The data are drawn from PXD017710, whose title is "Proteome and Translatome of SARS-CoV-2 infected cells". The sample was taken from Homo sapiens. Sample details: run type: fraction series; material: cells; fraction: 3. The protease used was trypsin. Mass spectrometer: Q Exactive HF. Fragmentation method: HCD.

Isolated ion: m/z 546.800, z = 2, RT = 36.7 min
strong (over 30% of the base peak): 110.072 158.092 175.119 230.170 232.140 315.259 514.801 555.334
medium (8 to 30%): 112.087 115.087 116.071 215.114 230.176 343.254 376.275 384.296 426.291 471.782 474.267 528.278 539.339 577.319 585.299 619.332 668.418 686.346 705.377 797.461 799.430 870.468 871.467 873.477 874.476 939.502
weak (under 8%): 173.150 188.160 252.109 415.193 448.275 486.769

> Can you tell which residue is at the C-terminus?
That is arginine (R).

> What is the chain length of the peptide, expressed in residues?
Residue count: 7.

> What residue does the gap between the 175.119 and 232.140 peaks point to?
Difference 57.021, in line with glycine (G) (residue mass 57.021).

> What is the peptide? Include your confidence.
(+229.16)-IM(+15.99)ELEGR
Conf.: almost certain, 98%

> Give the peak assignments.
immonium R-NH3 112.087; y1-NH3 158.092; y1 175.119; y2-NH3 215.114; tag ion 230.170; y2 232.140; a1 315.259; b1 343.254; b2-CH4SO 426.291; y4 474.267; prec-CH4SO 2+ 514.801; b3-CH4SO 555.334; y5-H2O 585.299; b3 619.332; b4-CH4SO 668.418; y6-CH4SO 686.346; b5-CH4SO 797.461

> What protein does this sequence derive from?
Golgi membrane protein 1 (GOLM1, Q8NBJ4), residues 46 to 52.

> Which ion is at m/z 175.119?
The peak at m/z 175.119 comes from y1, that is, the last residue (R), charge 1+.